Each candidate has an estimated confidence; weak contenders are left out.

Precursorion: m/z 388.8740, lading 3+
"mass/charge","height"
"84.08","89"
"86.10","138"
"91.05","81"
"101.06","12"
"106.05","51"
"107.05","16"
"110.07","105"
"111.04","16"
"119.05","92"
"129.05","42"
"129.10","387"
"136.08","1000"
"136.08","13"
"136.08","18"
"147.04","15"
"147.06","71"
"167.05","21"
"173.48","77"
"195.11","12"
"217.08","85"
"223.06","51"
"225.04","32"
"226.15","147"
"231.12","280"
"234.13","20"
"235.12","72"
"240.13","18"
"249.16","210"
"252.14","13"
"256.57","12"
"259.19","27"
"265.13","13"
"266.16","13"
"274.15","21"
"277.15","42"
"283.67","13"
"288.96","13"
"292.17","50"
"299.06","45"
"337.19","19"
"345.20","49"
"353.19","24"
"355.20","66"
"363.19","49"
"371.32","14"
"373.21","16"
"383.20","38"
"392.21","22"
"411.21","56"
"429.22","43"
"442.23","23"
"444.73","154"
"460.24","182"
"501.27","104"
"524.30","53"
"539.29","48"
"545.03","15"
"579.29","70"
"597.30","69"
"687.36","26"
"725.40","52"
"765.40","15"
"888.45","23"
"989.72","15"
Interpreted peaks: 106.05: y1 +S, 363.19: y3 +KE, 460.24: y4 +P, 597.30: y5 +H, 725.40: y6 +K, 888.45: y7 +Y, 444.73: y7++, 501.27: y8++ +L, 277.15: b2 +YL, 353.19: b5++ +YKH, 217.08: y2-H2O, 442.23: y4-H2O, 579.29: y5-H2O, 687.36: b5-H2O, 249.16: a2, 383.20: parent-NH3+++, 226.15: int(PK), 235.12: int(HP), 266.16: int(KH), 292.17: int(YK), 337.19: int(PKE-H2O), 355.20: int(PKE), 429.22: int(YKH), 84.08: imm K-NH3, 86.10: imm L/I, 110.07: imm H, 136.08: imm Y
Suggested sequence: YLYKHPKES (prob. 99%)
Modifications: none; Precursor mass error: +2.3 ppm; Bonds covered: 7 of 8; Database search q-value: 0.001; Organism: Homo sapiens; Neutral mass: 1163.600 Da; Order taken from the database: K7-E8

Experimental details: Sample origin: Homo sapiens. Sample conditions: run type: fraction series; strain: SK-N-MC expressing HLA-A*02:01; material: cells; health: Ewing sarcoma; treatment: interferon gamma; dose: 100 IU/mL; time: 24 h; extract: HLA class I peptides (bb7.2 immunoprecipitation); fraction: 9. The analysis was done without digesting the sample with a protease. MS2 spectra: HCD, acquired on Orbitrap Fusion.